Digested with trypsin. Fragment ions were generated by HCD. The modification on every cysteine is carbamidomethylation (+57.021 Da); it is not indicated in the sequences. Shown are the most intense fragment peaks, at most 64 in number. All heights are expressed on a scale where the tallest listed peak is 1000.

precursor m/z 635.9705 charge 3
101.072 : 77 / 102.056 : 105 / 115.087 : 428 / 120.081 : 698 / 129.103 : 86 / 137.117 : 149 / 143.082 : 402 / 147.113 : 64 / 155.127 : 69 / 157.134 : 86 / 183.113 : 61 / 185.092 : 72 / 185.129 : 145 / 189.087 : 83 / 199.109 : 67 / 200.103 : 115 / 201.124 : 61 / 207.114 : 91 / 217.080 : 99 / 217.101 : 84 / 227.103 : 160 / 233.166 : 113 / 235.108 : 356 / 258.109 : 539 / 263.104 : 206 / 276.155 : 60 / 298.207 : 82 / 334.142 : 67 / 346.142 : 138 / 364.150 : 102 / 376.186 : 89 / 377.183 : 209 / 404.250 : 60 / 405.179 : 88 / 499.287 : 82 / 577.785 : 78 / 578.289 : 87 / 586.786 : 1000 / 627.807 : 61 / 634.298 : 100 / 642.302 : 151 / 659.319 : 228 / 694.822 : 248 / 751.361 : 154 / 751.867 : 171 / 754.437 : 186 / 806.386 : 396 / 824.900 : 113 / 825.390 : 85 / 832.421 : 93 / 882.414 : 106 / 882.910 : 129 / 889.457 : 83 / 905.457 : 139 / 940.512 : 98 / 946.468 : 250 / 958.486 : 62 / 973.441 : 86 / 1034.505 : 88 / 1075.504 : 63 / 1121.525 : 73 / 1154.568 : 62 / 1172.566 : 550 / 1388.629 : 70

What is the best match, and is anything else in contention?
AADFLSEPEGGPEMAKEK
P(correct): 99%

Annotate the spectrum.
147.113 -> y1; 276.155 -> y2; 404.250 -> y3; 832.421 -> y7; 889.457 -> y8; 946.468 -> y9; 1075.504 -> y10; 1172.566 -> y11; 586.786 -> y11++; 1388.629 -> y13; 694.822 -> y13++; 751.361 -> y14++; 824.900 -> y15++; 882.414 -> y16++; 143.082 -> b2; 258.109 -> b3; 405.179 -> b4; 129.103 -> y1-H2O; 1154.568 -> y11-H2O; 577.785 -> y11-H2O++; 642.302 -> y12-H2O++; 115.087 -> a2; 377.183 -> a4; 183.113 -> int LS-H2O; 199.109 -> int EP-CO; 201.124 -> int LS; 227.103 -> int EP; 235.108 -> int DF-CO; 263.104 -> int DF; 334.142 -> int ADF; 376.186 -> int DFL; 102.056 -> immonium E; 120.081 -> immonium F; 578.289 -> y11-H2O++ isotope; 751.867 -> y14++ isotope; 882.910 -> y16++ isotope

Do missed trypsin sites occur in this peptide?
1 found, after K16.

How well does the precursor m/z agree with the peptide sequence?
Compared with the calculated m/z (635.9681), the error amounts to +3.7 ppm.

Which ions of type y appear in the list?
y1, y2, y3, y7, y8, y9, y10, y11, y13, y14, y15 and y16.

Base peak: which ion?
m/z 586.786 is identified as y11++, representing the last 11 residues (PEGGPEMAKEK), charge 2+.